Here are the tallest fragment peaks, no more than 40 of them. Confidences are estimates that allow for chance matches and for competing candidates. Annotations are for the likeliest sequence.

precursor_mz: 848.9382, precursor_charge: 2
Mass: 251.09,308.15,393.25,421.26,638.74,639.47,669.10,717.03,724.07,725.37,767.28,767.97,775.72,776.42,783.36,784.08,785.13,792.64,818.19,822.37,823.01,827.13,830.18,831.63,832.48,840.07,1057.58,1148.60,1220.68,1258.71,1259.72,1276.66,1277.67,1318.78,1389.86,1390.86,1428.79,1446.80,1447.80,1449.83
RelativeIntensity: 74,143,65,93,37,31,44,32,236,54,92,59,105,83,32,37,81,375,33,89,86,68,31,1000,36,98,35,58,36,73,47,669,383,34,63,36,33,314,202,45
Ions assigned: b2 = 251.09, b3 = 308.15, a4 = 393.25, b4 = 421.26, y13^2 = 724.07, b13^2 = 725.37, y14^2 = 792.64, precursor-H2O^2 = 840.07, b9 = 1057.58, b10 = 1220.68, y11-H2O = 1258.71, y11 = 1276.66, y12 = 1389.86, y12 isotope = 1390.86, y13-H2O = 1428.79, y13 = 1446.80, y13 isotope = 1447.80, b13 = 1449.83
Possible sequences:
  LHGLPEQFLYGTATK with a sodium ion in place of a proton (+21.982 Da); the site is not settled, 0.90

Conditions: The sample originates from Homo sapiens. Sample conditions: strain: HEK293 (protein source); material: recombinant deubiquitinated TOP2B protein, gel band; treatment: none (ERK storage buffer); method: nano C18 LC-MS/MS, LTQ-Orbitrap Velos Pro, CID top-10. The digestion used trypsin. Fragmentation | CID. Fragments were measured at unit resolution, so match them within 0.5 m/z.